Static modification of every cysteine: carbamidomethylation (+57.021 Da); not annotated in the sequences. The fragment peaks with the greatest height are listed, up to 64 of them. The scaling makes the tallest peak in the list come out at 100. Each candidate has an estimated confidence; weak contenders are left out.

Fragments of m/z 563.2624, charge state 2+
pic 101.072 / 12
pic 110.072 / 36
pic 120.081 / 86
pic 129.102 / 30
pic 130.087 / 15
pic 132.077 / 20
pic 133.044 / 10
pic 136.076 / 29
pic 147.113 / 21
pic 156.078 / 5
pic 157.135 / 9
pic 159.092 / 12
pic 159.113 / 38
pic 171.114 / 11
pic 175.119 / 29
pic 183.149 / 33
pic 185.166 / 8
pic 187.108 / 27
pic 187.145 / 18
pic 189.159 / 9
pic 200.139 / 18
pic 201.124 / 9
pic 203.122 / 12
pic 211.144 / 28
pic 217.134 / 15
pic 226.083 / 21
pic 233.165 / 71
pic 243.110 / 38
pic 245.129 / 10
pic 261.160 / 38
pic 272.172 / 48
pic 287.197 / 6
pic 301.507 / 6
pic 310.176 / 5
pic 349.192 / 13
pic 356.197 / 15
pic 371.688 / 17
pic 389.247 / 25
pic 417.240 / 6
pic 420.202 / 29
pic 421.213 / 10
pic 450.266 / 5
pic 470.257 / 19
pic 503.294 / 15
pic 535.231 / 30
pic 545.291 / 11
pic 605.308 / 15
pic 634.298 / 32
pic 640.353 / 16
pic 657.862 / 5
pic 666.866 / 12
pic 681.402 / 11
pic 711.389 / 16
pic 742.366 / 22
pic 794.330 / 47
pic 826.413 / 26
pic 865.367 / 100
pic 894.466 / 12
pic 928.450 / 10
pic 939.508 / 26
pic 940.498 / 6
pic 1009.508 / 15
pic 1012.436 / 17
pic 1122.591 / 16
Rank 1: LFACVDGMGR [confident, 99%]
Elemental formula: C47H76N14O14S2
Calculated mass: 1124.5107 Da
Share of listed intensity explained: 35%
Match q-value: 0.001
Precursor neutral mass: 1124.510 Da
Peaks accounted for: 175.119 (y1 +R), 420.202 (y4 +GMG), 535.231 (y5 +D), 634.298 (y6 +V), 794.330 (y7 +C), 865.367 (y8 +A), 1012.436 (y9 +F), 261.160 (b2 +LF), 233.165 (a2), 120.081 (imm. F), 133.044 (imm. C(cam))

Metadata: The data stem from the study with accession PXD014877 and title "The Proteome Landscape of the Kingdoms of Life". Recorded for this sample: organism: Gallus gallus; fraction: high-pH fraction 7. The protein sample was treated with trypsin for digestion. The mass spectrometer used was Q Exactive, with HCD as the fragmentation method.